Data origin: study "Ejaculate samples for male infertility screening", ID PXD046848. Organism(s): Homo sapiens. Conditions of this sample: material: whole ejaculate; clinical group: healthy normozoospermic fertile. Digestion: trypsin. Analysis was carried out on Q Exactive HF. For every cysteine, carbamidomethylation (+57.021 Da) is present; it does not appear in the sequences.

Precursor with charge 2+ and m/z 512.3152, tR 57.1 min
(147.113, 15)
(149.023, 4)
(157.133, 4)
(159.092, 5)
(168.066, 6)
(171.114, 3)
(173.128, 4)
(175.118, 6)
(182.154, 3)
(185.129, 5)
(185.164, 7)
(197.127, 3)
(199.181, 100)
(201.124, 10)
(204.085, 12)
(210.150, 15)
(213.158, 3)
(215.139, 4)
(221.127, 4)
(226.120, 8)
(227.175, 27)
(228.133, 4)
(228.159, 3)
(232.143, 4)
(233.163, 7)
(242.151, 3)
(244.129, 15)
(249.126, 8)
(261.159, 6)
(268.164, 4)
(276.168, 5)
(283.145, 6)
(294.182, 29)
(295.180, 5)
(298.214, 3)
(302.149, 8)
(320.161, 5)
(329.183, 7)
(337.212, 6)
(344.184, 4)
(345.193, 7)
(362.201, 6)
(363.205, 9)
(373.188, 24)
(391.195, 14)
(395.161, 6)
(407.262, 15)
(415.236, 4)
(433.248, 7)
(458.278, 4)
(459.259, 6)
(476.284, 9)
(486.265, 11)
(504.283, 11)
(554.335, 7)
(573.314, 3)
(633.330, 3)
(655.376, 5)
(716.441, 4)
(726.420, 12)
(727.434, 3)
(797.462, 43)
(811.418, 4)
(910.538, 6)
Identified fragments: 147.113 y1 | 157.133 internal IA-CO | 185.129 internal IA | 199.181 a2 | 221.127 internal TF-CO | 226.120 internal AAT-H2O | 227.175 b2 | 233.163 internal FL-CO | 244.129 internal AAT | 249.126 internal TF | 261.159 internal FL | 294.182 y2 | 298.214 b3 | 302.149 internal ATF-H2O | 320.161 internal ATF | 407.262 y3 | 433.248 internal ATFL | 554.335 y4 | 655.376 y5 | 726.420 y6 | 797.462 y7 | 910.538 y8
Peptide call: IIAATFLFK (prob. 99%)
Mods: none | Mass error: -0.6 ppm | Share of listed intensity explained: 56% | Bond coverage: 8 of 8 | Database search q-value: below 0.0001 | Taxon: Homo sapiens | Stretches of unproven order: none